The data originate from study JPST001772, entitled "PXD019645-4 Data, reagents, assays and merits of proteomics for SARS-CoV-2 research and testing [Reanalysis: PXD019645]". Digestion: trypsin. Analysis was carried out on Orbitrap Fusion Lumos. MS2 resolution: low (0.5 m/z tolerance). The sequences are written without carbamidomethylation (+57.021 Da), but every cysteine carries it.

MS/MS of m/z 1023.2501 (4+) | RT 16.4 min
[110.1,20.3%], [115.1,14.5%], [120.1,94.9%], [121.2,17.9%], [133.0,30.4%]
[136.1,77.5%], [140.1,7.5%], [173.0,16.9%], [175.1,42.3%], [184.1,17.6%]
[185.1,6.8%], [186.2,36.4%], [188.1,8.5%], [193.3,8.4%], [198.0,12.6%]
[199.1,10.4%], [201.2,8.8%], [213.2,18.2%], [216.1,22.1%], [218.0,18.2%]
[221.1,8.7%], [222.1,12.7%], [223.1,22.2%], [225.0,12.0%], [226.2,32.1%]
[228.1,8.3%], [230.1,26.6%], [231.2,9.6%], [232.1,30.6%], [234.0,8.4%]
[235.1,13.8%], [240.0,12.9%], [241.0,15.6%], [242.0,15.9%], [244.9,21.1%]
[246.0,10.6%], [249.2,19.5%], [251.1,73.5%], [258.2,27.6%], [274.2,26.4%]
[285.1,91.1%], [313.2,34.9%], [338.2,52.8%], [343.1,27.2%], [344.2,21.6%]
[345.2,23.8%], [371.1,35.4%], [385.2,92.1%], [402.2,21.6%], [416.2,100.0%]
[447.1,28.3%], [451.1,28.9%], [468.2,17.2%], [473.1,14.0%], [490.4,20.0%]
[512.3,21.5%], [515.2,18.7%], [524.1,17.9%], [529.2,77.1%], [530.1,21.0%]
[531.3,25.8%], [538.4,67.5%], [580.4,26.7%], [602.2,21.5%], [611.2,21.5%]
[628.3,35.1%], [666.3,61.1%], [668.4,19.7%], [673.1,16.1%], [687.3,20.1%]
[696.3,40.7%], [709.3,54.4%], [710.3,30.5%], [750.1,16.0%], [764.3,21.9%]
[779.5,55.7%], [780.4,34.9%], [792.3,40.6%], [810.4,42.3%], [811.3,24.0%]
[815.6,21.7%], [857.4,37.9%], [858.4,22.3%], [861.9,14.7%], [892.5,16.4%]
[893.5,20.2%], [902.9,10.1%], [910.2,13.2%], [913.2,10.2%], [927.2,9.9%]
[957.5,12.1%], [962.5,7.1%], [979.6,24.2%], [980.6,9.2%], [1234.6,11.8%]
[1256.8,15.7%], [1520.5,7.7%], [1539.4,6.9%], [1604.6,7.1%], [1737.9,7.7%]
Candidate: LHSLEETFGCGYLNDFNTACLQEPQSVSILQHLLR
Confidence: almost certain, 99%
Mods: only the fixed ones; Formula: C179H277N49O57S2; Calculated mass: 4088.9724 Da; Intensity explained: 37%; Bond coverage: 15 of 34; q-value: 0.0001
Fragment annotation: 120.1: imm. F; 136.1: imm. Y; 251.1: b2; 538.4: y4; 666.3: y5; 779.5: y6; 709.3: b6; 338.2: b3; 175.1: y1; 810.4: b7; 780.4: y6+i; 226.2: b4(2+); 710.3: b6+i; 451.1: b4; 580.4: b5; 979.6: y8; 811.3: b7+i; 223.1: a2; 110.1: imm. H; 490.4: y8(2+); 892.5: y7; 861.9: y22(3+); 957.5: b8; 980.6: y8+i; 201.2: y3(2+); 1604.6: b14-NH3; 962.5: y8-NH3